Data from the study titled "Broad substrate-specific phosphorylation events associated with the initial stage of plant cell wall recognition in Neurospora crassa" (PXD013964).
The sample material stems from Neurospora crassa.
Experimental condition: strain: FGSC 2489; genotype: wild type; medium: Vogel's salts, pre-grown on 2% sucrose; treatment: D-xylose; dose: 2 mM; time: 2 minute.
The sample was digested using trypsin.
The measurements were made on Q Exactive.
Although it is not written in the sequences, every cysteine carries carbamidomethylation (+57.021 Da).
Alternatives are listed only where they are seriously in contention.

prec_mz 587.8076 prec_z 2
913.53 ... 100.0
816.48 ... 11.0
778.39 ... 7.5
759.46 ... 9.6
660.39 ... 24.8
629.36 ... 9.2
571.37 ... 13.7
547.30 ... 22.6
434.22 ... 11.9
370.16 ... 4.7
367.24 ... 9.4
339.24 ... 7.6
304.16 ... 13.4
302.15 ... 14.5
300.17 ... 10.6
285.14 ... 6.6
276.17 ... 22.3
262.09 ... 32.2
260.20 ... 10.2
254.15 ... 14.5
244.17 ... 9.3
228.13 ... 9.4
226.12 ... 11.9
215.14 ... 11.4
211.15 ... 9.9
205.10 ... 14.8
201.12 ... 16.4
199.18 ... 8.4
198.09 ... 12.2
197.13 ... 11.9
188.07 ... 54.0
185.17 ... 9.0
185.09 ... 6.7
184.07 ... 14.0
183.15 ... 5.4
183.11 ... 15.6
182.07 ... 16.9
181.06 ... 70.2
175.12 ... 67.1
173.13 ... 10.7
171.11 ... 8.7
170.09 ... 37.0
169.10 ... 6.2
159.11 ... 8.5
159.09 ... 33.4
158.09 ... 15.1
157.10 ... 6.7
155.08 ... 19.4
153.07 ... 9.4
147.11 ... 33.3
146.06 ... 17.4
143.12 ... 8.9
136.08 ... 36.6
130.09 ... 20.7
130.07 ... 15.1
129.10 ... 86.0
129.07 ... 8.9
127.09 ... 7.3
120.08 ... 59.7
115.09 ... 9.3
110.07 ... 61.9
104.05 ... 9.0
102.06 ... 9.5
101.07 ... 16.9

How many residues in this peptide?
Residues: 11.

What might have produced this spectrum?
NM(ox)PGVLIAMGR [0.99]

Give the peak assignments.
y9 at 913.53, y1 at 175.12, b2 at 262.09, y6 at 660.39, y5 at 547.30, y1-NH3 at 158.09, int. PGV at 254.15, b2-CH4SO at 198.09, y4 at 434.22, y8 at 816.48, y7 at 759.46, int. PGVL at 367.24, imm(M) at 104.05

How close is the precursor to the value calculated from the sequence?
A theoretical m/z of 587.8072 puts the error at +0.7 ppm.